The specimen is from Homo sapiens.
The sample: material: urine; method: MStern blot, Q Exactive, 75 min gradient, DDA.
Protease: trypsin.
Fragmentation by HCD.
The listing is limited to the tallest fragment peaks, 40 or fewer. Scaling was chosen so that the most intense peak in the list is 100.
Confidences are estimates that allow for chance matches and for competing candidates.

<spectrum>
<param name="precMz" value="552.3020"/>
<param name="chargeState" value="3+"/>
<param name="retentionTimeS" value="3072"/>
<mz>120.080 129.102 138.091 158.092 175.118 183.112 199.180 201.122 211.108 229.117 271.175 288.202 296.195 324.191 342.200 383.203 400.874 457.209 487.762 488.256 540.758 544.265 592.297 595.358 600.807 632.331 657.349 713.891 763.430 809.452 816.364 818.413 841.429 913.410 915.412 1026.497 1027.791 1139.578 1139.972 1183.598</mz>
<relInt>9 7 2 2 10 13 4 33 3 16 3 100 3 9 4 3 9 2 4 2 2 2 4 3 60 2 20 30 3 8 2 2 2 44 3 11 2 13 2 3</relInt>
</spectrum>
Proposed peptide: EVILPERWTQDLR, 99%
Mods: none
Theoretical neutral mass: 1653.8839 Da
Precursor mass error: +0.2 ppm
Protein match: Beta-glucuronidase (GUSB, P08236)
Organism: Homo sapiens
Precursor neutral mass: 1653.884 Da
Residues the ladder does not order: P5-E6, T9-D11
Fragment annotation: 175.118 (y1), 288.202 (y2), 632.331 (y5), 818.413 (y6), 487.762 (y7²⁺), 600.807 (y9²⁺), 657.349 (y10²⁺), 713.891 (y11²⁺), 763.430 (y12²⁺), 229.117 (b2), 342.200 (b3), 158.092 (y1-NH3), 271.175 (y2-NH3), 592.297 (y9-NH3²⁺), 211.108 (b2-H2O), 324.191 (b3-H2O), 201.122 (a2), 383.203 (PER internal)